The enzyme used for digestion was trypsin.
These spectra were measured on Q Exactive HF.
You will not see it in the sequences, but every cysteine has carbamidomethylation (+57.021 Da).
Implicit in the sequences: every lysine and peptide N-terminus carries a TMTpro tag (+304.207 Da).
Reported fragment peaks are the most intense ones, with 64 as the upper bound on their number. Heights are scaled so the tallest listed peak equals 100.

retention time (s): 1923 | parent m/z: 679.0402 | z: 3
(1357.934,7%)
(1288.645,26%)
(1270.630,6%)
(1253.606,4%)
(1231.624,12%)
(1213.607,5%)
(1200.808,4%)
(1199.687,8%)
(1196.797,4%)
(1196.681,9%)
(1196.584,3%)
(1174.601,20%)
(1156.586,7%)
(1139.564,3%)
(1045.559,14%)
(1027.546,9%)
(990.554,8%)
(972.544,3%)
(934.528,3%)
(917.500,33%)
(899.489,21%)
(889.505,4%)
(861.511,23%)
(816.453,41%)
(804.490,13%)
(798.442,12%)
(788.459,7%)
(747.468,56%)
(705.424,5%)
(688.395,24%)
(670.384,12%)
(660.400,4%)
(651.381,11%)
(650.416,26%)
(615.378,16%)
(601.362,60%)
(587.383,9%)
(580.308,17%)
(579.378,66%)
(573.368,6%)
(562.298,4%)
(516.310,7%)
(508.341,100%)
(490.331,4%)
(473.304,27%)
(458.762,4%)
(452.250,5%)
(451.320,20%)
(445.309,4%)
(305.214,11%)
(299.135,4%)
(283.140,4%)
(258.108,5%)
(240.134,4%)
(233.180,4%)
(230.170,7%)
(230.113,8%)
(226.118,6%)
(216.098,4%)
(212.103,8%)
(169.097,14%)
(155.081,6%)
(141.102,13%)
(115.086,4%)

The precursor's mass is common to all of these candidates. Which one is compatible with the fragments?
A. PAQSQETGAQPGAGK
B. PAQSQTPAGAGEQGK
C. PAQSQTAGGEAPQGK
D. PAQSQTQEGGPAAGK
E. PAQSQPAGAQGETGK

Answer: D (PAQSQTQEGGPAAGK).

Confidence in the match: 99%
What each peak is:
141.102	internal PA-CO
155.081	internal GP
169.097	internal PA
212.103	internal GGP
216.098	internal QS
226.118	internal GPA
230.113	internal QT
240.134	internal PAA
258.108	internal QE
283.140	internal GGPA
305.214	intact tag
445.309	a2
451.320	y1
473.304	b2
490.331	y2-H2O
508.341	y2
573.368	a3
579.378	y3
601.362	b3
650.416	y4
660.400	a4
670.384	b4-H2O
688.395	b4
747.468	y5
788.459	a5
798.442	b5-H2O
804.490	y6
816.453	b5
861.511	y7
889.505	a6
899.489	b6-H2O
917.500	b6
972.544	y8-H2O
990.554	y8
1027.546	b7-H2O
1045.559	b7
1156.586	b8-H2O
1174.601	b8
1213.607	b9-H2O
1231.624	b9
1270.630	b10-H2O
1288.645	b10